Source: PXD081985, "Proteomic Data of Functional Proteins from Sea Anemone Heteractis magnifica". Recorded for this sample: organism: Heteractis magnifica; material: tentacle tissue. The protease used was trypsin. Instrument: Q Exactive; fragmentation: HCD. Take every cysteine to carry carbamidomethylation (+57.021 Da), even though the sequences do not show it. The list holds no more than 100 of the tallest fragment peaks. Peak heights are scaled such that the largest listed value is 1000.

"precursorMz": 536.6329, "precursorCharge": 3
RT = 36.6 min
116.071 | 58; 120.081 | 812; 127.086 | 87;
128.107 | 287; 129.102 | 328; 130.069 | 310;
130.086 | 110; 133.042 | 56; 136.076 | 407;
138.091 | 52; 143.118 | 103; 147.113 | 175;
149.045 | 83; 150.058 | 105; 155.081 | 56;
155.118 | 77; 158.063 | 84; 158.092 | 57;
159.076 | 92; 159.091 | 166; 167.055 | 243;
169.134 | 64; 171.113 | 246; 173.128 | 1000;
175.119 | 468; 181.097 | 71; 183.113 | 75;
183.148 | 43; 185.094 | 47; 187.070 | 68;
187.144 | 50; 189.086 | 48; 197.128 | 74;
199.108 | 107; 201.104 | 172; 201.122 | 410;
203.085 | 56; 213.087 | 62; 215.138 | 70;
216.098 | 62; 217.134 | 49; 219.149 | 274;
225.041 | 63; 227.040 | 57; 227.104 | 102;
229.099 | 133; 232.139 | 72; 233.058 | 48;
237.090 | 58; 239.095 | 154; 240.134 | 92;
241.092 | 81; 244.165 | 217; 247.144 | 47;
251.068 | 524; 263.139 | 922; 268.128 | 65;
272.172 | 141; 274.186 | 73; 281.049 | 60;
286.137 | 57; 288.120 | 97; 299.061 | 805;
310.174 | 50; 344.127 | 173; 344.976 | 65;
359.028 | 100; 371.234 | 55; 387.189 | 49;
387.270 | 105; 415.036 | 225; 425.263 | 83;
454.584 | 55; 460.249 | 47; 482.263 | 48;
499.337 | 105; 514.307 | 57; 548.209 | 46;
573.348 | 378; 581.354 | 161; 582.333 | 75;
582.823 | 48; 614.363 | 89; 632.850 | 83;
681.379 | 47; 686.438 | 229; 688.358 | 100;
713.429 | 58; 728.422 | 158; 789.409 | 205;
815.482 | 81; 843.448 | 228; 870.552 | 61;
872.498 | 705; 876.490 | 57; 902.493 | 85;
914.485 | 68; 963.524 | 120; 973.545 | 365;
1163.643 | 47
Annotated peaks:
  175.119 y1 +R
  272.172 y2 +P
  371.234 y3 +V
  499.337 y4 +K
  614.363 y5 +D
  713.429 y6 +V
  876.490 y7 +Y
  963.524 y8 +S
  482.263 y8 2+
  1163.643 y10 +SL
  582.333 y10 2+
  632.850 y11 2+ +T
  681.379 y12 2+ +P
  454.584 y12 3+
  247.144 b2 +FV
  158.092 y1-NH3
  219.149 a2
  120.081 imm(F)
  136.076 imm(Y)
Ranked matches:
1. FVPTSLSYVDKVPR	0.99
Calculated monoisotopic mass: 1606.8719 Da | Mass error: +3.1 ppm | Intensity explained: 19% | Neutral mass: 1606.877 Da | Order not shown by the fragments: F1-V2, S5-L6